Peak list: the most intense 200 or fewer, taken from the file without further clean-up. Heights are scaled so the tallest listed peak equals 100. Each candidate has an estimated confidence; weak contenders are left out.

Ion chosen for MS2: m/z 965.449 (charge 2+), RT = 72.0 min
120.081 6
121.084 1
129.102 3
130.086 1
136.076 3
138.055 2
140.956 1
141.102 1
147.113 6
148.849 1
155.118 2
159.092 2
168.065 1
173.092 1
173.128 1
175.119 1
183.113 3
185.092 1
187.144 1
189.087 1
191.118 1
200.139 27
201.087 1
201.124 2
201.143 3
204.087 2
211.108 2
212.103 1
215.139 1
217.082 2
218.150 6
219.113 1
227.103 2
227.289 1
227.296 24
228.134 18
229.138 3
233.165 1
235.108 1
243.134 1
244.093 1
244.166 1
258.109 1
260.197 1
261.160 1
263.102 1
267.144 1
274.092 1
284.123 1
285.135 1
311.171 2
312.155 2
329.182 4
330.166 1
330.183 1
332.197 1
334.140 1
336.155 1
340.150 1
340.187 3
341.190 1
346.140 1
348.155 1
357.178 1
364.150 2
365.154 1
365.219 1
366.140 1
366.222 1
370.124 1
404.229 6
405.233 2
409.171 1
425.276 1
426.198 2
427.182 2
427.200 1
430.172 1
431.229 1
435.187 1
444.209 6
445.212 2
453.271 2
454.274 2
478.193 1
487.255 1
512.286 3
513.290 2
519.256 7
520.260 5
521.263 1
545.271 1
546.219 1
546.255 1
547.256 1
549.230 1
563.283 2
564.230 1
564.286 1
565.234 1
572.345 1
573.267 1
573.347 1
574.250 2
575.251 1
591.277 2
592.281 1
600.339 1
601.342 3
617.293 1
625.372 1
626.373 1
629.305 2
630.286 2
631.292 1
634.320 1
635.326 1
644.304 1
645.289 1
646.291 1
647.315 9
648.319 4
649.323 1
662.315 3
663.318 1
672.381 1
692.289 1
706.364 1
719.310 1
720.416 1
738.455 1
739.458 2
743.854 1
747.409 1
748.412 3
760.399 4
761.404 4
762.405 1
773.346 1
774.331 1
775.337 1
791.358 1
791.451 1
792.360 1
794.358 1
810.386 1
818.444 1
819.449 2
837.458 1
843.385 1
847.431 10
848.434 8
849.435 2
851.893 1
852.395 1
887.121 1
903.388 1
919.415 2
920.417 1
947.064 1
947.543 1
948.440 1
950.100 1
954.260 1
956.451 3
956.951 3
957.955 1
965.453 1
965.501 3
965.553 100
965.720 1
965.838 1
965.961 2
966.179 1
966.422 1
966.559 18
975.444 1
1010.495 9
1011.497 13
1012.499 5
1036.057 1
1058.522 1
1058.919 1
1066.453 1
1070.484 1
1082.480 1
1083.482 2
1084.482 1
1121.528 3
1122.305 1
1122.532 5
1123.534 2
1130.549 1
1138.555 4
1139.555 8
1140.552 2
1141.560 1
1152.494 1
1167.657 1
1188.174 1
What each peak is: y1 147.113 | y2 218.150 | y3 404.229 | y4 519.256 | y5 647.315 | y6 760.399 | y7 847.431 | y8 1010.495 | y9 1138.555 | b2 228.134 | b3 329.182 | b4 444.209 | b5 591.277 | b6 662.315 | b7 791.358 | b8 919.415 | b9 1082.480 | y1-18 129.102 | y1-17 130.086 | y2-17 201.124 | y5-18 629.305 | y5-17 630.286 | y9-17 1121.528 | b2-17 211.108 | b3-18 311.171 | b3-17 312.155 | b4-18 426.198 | b4-17 427.182 | b5-18 573.267 | b5-17 574.250 | b6-18 644.304 | b6-17 645.289 | b7-18 773.346 | b7-17 774.331 | b10-17 1152.494 | a2 200.139 | a5 563.283 | a6 634.320 | precursor-17^2 956.451 | int(AE-28) 173.092 | int(LT-28) 187.144 | int(TD-28) 189.087 | int(FA-28) 191.118 | int(AE) 201.087 | int(LT) 215.139 | int(TD) 217.082 | int(FA) 219.113 | int(DF-28) 235.108 | int(QD) 244.093 | int(EQ) 258.109 | int(DF) 263.102 | int(LTD) 330.166 | int(DFA) 334.140 | int(TDF-18) 346.140 | int(FAE) 348.155 | int(IQD) 357.178 | int(TDF) 364.150 | int(QDW) 430.172 | int(TDFA) 435.187 | imm. F 120.081 | imm. Y 136.076 | imm. W 159.092 | imm. F 13C 121.084 | a2 13C 201.143 | b2 13C 229.138 | b3 13C 330.183 | int(TDF) 13C 365.154 | y3 13C 405.233 | b4-18 13C 427.200 | b4 13C 445.212 | y4 13C 520.260 | y4 13C2 521.263 | a5 13C 564.286 | b5-17 13C 575.251 | b5 13C 592.281 | y5-17 13C 631.292 | a6 13C 635.326 | b6-17 13C 646.291 | y5 13C 648.319 | y5 13C2 649.323 | b6 13C 663.318 | y6 13C 761.404 | y6 13C2 762.405 | b7-17 13C 775.337 | b7 13C 792.360 | y7 13C 848.434 | y7 13C2 849.435 | b8 13C 920.417 | precursor-17^2 13C 956.951 | y8 13C 1011.497 | y8 13C2 1012.499 | b9 13C 1083.482 | b9 13C2 1084.482 | y9-17 13C 1122.532 | y9-17 13C2 1123.534 | y9 13C 1139.555 | y9 13C2 1140.552 | y9 13C3 1141.560
Top candidate: NLTDFAEQYSIQDWAK selected as M+1
Estimated confidence: 85%
Modified residues: none
Elemental formula: C87H125N21O29
Matched intensity: 53%

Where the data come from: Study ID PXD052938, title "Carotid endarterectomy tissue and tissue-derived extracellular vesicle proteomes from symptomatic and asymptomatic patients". Organism: Homo sapiens. Protein cleavage by trypsin. Measured on Orbitrap Exploris 480 (HCD).